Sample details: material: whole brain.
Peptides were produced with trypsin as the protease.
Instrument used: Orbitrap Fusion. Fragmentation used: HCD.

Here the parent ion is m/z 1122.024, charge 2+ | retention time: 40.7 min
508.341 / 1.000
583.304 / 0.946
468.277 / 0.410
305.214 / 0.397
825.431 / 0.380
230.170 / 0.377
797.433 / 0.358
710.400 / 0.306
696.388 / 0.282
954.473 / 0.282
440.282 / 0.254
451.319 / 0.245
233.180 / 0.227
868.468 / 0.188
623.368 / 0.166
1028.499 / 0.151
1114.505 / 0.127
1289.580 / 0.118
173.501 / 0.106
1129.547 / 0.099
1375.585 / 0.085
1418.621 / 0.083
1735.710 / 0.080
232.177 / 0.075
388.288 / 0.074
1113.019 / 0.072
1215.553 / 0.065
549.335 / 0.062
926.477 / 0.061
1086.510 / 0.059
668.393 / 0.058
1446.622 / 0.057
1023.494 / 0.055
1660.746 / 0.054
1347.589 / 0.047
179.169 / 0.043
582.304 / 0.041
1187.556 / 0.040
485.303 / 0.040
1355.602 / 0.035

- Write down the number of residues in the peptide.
  14 residues in total.

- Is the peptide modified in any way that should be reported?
  Yes. On the peptide: a TMTpro tag on the N-terminus, carbamidomethylation on C6, carbamidomethylation on C8 and a TMTpro tag on K14.

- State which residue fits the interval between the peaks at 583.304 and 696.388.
  Measured gap 113.084 versus residue mass 113.084: a match to leucine or isoleucine (L/I).

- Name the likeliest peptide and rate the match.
  (tmtpro)-YDLEEC(cam)TC(cam)ASSDGK(tmtpro), 99%

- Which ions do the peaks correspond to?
  whole tag	305.214
a1	440.282
y1	451.319
b1	468.277
y2	508.341
b2	583.304
y3	623.368
a3	668.393
b3	696.388
y4	710.400
y5	797.433
b4	825.431
y6	868.468
a5	926.477
b5	954.473
y7	1028.499
a6	1086.510
parent-H2O++	1113.019
b6	1114.505
y8	1129.547
a7	1187.556
b7	1215.553
y9	1289.580
a8	1347.589
b8	1375.585
y10	1418.621
b9	1446.622
y12	1660.746
b12	1735.710

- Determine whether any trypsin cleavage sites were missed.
  Missed sites: 0.

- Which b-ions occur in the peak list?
  b1, b2, b3, b4, b5, b6, b7, b8, b9 and b12.

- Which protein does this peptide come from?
  Disintegrin and metalloproteinase domain-containing protein 10 (Adam10, Q10743), residues 576 to 589.

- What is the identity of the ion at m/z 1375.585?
  At m/z 1375.585: b8, corresponding to the first 8 residues (YDLEECTC), charge 1+.